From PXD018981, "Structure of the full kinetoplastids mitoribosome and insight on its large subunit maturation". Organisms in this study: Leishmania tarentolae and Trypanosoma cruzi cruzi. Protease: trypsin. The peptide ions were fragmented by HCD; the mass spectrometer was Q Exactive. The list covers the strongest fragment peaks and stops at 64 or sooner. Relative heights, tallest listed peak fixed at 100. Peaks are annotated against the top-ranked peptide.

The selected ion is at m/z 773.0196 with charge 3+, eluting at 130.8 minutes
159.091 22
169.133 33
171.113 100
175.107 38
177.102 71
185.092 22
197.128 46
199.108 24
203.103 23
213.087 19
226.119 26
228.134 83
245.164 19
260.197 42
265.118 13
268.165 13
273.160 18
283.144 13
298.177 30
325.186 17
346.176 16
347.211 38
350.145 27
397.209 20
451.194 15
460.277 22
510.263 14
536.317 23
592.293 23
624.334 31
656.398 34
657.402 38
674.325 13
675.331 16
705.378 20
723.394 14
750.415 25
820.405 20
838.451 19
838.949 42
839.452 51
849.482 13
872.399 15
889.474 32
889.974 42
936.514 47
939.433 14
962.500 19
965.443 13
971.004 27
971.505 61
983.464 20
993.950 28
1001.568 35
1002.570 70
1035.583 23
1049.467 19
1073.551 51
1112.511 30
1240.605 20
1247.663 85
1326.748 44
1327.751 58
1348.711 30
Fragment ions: [(592.29, "y6"), (705.38, "y7"), (820.41, "y8"), (983.46, "y9"), (1112.51, "y10"), (1240.61, "y11"), (872.40, "y15++"), (965.44, "y16++"), (993.95, "y17++"), (203.10, "b2"), (1049.47, "y18-NH3++"), (185.09, "b2-H2O"), (175.11, "a2"), (159.09, "W immonium")]
Likeliest peptide: TTQGWMDAWKEYDLSSAAEK
Probability: 99%
Modifications: none | Theoretical neutral mass: 2316.0369 Da | Bonds covered: 10 of 19 | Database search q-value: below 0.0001 | Source protein: Uncharacterized protein (LtaPh_3633600, A0A640L0U1) | Taxon: Leishmania tarentolae | Precursor neutral mass: 2316.037 Da | Order not shown by the fragments: M6-W9, S15-K20
Another precursor seems to contribute: GLGFYTPDHPQVPFTPVAELK (3+), giving b2 171.11, b3 228.13, y2 260.20, y4 460.28, y6 656.40, y9 1001.57